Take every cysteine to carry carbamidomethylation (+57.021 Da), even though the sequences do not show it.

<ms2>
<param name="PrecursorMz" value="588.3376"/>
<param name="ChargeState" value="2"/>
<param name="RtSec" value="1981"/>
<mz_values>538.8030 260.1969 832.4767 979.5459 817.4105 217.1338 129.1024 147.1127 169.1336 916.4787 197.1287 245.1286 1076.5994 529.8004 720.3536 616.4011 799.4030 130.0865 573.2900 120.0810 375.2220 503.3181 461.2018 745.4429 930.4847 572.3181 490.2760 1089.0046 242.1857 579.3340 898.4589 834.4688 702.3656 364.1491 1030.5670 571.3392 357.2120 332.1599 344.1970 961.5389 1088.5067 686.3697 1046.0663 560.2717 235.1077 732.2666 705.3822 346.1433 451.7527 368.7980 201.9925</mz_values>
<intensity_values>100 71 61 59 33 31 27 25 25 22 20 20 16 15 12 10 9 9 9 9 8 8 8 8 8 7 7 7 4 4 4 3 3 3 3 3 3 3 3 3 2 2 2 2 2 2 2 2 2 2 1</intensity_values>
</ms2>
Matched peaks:
m/z 147.1127: y1+
m/z 260.1969: y2+
m/z 375.2220: y3+
m/z 503.3181: y4+
m/z 616.4011: y5+
m/z 745.4429: y6+
m/z 832.4767: y7+
m/z 979.5459: y8+
m/z 490.2760: y8++
m/z 1076.5994: y9+
m/z 538.8030: y9++
m/z 197.1287: b2+
m/z 344.1970: b3+
m/z 560.2717: b5+
m/z 916.4787: b8+
m/z 129.1024: y1-H2O+
m/z 130.0865: y1-NH3+
m/z 242.1857: y2-H2O+
m/z 357.2120: y3-H2O+
m/z 961.5389: y8-H2O+
m/z 529.8004: y9-H2O++
m/z 898.4589: b8-H2O+
m/z 169.1336: a2+
m/z 579.3340: precursor-H2O++
m/z 217.1338: int. PF-CO
m/z 235.1077: int. FS
m/z 245.1286: int. PF
m/z 332.1599: int. PFS
m/z 364.1491: int. FSE
m/z 461.2018: int. PFSE
m/z 120.0810: immonium F
Ranked matches: {"VPFSELKDIK": "almost certain"}
Modifications: none | Formula: C55H90N12O16 | Precursor mass error: +0.7 ppm | Bond coverage: 9 of 9 | Protein: Carboxypeptidase A5 (CPA5, Q8WXQ8) | Protein's organism: Homo sapiens | Neutral mass: 1174.661 Da | Order not fixed by the main ion series: none

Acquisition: Origin (species): Homo sapiens. Protease used: trypsin. Fragmented by HCD.